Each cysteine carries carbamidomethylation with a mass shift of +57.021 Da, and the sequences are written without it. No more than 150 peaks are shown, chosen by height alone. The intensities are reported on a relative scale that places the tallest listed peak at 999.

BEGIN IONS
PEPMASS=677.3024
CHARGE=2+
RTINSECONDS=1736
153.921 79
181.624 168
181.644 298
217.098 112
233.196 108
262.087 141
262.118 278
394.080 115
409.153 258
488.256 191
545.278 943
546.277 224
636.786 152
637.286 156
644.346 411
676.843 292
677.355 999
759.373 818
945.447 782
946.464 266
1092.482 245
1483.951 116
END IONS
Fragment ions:
mz,ion
488.256,y4
545.278,y5 +G
644.346,y6 +V
759.373,y7 +D
945.447,y8 +W
1092.482,y9 +M(ox)
262.118,b2 +FN
409.153,b3 +M(ox)
262.087,int(NM(ox))
546.277,y5 isotope
Likeliest peptide: FNM(ox)WDVGGQQR
Confidence: 99%
Formula: C58H84N18O18S
Theoretical neutral mass: 1352.5932 Da
Precursor mass error: -2.2 ppm
Backbone bonds with an ion: 6 of 10
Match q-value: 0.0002
Residues the ladder does not order: F1-N2, G8-R11

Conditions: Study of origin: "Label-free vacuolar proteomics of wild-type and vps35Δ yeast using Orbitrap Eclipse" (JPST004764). The sample analysed here came from Saccharomyces cerevisiae. The study asks which proteins, especially retromer cargoes, accumulate in the vacuole when the retromer subunit Vps35 is missing. Vacuoles were isolated from wild-type and vps35 deletion budding yeast grown to stationary phase and compared by label-free proteomics. Recorded for this sample: strain: BY4741; material: isolated vacuoles; genotype: wild type; time: stationary phase. The enzyme used for digestion was trypsin. Recorded with HCD fragmentation (instrument: Orbitrap Eclipse).